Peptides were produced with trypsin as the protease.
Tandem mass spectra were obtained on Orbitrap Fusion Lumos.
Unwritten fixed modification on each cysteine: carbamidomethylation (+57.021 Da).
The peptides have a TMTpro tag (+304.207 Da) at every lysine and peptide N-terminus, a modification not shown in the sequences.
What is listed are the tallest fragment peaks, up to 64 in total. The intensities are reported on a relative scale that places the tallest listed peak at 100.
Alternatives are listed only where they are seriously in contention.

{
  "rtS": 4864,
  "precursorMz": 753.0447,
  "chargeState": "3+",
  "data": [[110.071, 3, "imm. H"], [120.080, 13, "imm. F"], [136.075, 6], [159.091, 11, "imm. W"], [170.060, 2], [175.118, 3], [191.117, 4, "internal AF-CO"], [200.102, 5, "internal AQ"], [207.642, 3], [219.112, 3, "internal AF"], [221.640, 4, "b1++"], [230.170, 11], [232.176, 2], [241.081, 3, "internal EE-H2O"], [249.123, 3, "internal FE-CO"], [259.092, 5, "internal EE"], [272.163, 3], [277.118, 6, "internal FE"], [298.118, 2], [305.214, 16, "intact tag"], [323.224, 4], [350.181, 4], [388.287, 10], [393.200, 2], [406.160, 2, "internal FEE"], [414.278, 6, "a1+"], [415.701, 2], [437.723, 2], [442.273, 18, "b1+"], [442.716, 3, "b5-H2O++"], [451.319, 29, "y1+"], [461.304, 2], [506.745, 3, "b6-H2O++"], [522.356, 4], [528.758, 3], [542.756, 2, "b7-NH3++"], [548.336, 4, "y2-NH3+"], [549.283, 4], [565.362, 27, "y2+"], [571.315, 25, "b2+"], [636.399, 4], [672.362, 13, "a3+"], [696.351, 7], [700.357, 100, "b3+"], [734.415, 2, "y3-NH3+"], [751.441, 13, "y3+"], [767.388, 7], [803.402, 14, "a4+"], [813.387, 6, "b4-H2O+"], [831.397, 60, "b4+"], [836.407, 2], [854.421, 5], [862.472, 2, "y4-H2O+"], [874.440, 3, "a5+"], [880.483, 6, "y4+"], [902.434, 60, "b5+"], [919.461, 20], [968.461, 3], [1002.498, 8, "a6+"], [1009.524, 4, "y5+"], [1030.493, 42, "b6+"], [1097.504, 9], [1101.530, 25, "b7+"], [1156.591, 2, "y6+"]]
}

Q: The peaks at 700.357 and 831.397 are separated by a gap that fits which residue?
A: The peaks are 131.040 apart, matching methionine (M) with residue mass 131.040.

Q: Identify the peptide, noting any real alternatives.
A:
  HEEMAQAFEEWNK	0.99

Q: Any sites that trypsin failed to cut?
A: None.

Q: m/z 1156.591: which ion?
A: That peak, m/z 1156.591, is y6+: the last 6 residues (FEEWNK), charge 1+.